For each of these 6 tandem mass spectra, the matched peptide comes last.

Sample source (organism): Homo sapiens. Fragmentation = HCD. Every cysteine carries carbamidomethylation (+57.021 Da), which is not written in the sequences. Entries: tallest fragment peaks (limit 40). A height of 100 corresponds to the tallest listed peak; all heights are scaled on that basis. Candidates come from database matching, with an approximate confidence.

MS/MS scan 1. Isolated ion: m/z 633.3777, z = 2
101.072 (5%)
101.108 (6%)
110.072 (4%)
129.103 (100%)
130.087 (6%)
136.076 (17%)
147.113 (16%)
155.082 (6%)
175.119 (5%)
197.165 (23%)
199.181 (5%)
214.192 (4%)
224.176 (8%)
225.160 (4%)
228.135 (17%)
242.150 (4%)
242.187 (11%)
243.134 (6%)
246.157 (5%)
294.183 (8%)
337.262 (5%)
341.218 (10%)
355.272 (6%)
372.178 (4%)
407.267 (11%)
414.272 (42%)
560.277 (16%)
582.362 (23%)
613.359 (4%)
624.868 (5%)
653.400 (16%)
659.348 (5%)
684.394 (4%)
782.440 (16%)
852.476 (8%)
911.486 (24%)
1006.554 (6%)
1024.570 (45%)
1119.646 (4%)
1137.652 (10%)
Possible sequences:
1. KIIEEAPAPGIK [99%]
Explained peaks: y1 147.113, y4 414.272, y6 582.362, y7 653.400, y8 782.440, y9 911.486, y10 1024.570, y11 1137.652, b2 242.187, b3 355.272, b5 613.359, b6 684.394, b8 852.476, b10 1006.554, b11 1119.646, y1-H2O 129.103, y1-NH3 130.087, b2-H2O 224.176, b2-NH3 225.160, b3-H2O 337.262, a1 101.108, a2 214.192, parent-NH3++ 624.868, int. PG 155.082, int. IE 243.134, int. IEE 372.178

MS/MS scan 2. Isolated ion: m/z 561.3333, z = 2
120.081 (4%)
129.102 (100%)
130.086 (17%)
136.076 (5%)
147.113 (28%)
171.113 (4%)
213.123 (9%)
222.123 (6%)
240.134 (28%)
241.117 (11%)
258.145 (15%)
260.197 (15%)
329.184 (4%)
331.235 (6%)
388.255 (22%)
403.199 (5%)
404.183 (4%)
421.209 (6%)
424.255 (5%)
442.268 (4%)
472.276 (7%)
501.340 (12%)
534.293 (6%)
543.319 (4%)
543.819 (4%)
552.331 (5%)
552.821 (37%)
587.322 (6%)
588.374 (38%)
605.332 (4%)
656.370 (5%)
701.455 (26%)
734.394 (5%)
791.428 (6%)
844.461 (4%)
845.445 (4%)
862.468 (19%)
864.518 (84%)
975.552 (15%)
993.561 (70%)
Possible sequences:
1. KEYLSLGALK [99%]
Explained peaks: y1 147.113, y2 260.197, y3 331.235, y4 388.255, y5 501.340, y6 588.374, y7 701.455, y8 864.518, y9 993.561, b2 258.145, b3 421.209, b4 534.293, b7 791.428, b8 862.468, b9 975.552, y1-H2O 129.102, y1-NH3 130.086, b2-H2O 240.134, b2-NH3 241.117, b3-H2O 403.199, b3-NH3 404.183, b8-H2O 844.461, b8-NH3 845.445, parent-H2O++ 552.331, parent-NH3++ 552.821, int. LG 171.113, int. SLGA 329.184, Imm-Y 136.076

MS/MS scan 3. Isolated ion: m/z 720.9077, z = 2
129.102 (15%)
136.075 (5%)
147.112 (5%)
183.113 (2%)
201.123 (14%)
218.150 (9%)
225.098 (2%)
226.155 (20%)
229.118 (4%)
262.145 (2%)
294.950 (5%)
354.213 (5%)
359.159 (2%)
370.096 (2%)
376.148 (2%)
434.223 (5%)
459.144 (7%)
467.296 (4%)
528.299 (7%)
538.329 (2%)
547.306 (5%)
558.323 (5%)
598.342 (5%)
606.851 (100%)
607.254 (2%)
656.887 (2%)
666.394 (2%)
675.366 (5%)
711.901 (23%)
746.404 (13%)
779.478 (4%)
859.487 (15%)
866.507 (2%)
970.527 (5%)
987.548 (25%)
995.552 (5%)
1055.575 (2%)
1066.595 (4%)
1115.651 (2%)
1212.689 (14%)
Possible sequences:
1. Q(deam)VPKQLAQLSEAK [99%]
Explained peaks: y1 147.112, y2 218.150, y4 434.223, y5 547.306, y6 675.366, y7 746.404, y8 859.487, y9 987.548, y10++ 558.323, y11 1212.689, y11++ 606.851, b2 229.118, y1-H2O 129.102, y9-NH3 970.527, y11-NH3++ 598.342, a2 201.123, parent-H2O++ 711.901, int. PK 226.155, int. PKQ 354.213, int. PKQL 467.296, int. PKQLAQ 666.394

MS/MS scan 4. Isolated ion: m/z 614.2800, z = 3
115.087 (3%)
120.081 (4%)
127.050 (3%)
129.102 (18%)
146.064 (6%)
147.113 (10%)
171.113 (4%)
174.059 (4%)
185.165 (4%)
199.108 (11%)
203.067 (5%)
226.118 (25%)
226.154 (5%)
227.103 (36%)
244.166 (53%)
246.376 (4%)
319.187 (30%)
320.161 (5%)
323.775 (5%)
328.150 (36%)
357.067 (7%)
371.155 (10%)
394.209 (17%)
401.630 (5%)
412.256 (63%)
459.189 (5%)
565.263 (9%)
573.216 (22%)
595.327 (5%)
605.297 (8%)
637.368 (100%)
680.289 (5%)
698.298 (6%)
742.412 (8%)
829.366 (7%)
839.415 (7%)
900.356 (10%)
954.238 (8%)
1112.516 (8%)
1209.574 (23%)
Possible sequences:
1. (ac)-MMPETPTGDSDPQPAPK [90%]
Explained peaks: y1 147.113, y2 244.166, y4 412.256, y6 637.368, y6++ 319.187, y11 1112.516, y12 1209.574, y12++ 605.297, b1 174.059, y1-H2O 129.102, y2-H2O 226.154, a1 146.064, int. TP-CO 171.113, int. TP 199.108, int. DS 203.067, int. PQ 226.118, int. PE 227.103, int. PET 328.150, int. PTGD 371.155, int. PQPA 394.209, int. MPET 459.189, int. PTGDSD 573.216

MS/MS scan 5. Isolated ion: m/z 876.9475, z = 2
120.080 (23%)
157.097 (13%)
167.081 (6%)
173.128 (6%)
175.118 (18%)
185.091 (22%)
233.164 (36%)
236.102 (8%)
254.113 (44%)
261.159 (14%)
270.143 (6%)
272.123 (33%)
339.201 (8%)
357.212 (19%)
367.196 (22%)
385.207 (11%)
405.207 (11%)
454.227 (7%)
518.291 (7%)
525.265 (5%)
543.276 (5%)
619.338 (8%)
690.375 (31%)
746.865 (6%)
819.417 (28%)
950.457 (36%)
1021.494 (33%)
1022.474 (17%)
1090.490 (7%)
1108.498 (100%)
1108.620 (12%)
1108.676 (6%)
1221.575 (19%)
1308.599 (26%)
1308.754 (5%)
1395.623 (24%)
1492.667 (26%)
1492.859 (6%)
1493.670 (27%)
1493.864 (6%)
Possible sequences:
1. IFPSSISAMEATITER [99%]
Explained peaks: y1 175.118, y3 405.207, y4 518.291, y5 619.338, y6 690.375, y7 819.417, y8 950.457, y9 1021.494, y14++ 746.865, b2 261.159, a2 233.164, int. PSS-H2O 254.113, int. PSS 272.123, int. PSSI 385.207, int. PSSISA 543.276, Imm-F 120.080

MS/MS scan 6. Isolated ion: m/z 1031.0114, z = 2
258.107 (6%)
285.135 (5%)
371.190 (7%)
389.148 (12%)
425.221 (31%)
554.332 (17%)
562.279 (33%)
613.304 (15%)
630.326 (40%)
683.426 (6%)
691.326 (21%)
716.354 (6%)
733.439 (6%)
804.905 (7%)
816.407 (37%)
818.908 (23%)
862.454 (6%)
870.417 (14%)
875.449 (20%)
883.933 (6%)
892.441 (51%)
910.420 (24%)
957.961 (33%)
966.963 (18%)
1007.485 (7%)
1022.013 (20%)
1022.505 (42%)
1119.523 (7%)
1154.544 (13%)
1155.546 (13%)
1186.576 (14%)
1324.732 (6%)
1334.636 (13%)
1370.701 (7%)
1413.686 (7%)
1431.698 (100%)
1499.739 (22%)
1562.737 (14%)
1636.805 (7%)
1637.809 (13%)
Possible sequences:
1. KLEQMPSKEDAIEHFMK [99%]
Explained peaks: y3 425.221, y4 562.279, y5 691.326, y7 875.449, y9 1119.523, y11 1334.636, y12 1431.698, y12++ 716.354, y13 1562.737, y15++ 910.420, y16++ 966.963, b5 630.326, b10 1186.576, b12 1370.701, b13 1499.739, b14 1636.805, b14++ 818.908, b15++ 892.441, b16++ 957.961, y12-H2O 1413.686, b5-NH3 613.304, b15-NH3++ 883.933, parent-H2O++ 1022.013, parent-NH3++ 1022.505, int. EQ 258.107, int. HF 285.135, int. EQM 389.148, b14 13C 1637.809